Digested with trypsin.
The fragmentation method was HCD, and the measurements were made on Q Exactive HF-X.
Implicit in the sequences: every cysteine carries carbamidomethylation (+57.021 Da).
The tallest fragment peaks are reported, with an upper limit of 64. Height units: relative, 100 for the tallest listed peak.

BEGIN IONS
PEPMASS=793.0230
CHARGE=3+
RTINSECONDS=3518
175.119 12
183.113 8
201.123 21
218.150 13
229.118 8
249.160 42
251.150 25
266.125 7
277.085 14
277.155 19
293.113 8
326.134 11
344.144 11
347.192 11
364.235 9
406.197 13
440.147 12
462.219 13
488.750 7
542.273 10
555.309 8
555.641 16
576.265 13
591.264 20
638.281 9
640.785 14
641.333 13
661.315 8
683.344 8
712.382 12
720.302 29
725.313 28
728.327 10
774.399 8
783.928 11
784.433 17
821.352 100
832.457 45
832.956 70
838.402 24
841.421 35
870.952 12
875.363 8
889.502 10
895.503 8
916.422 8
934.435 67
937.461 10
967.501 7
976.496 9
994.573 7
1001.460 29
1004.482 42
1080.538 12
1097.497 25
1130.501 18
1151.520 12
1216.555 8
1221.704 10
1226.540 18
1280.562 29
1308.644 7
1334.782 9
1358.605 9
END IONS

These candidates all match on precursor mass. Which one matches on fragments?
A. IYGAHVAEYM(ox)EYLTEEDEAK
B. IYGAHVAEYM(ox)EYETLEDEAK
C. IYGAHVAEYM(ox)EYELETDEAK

A, peptide IYGAHVAEYM(ox)EYLTEEDEAK. A count of matched b and y ions gives 19 for A, 17 for B and 16 for C.

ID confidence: 0.99
Assignments: {"218.150": "y2 +AK", "347.192": "y3 +E", "462.219": "y4 +D", "591.264": "y5 +E", "720.302": "y6 +E", "821.352": "y7 +T", "934.435": "y8 +L", "1097.497": "y9 +Y", "1226.540": "y10 +E", "277.155": "b2 +IY", "542.273": "b5 +GAH", "641.333": "b6 +V", "712.382": "b7 +A", "841.421": "b8 +E", "1004.482": "b9 +Y", "1151.520": "b10 +M(ox)", "576.265": "b10^2+", "1280.562": "b11 +E", "640.785": "b11^2+", "201.123": "y2-NH3", "916.422": "y8-H2O", "1216.555": "b11-CH4SO", "249.160": "a2", "266.125": "GAH internal", "277.085": "M(ox)E internal", "293.113": "EY internal", "406.197": "EYL internal", "440.147": "EYM(ox) internal"}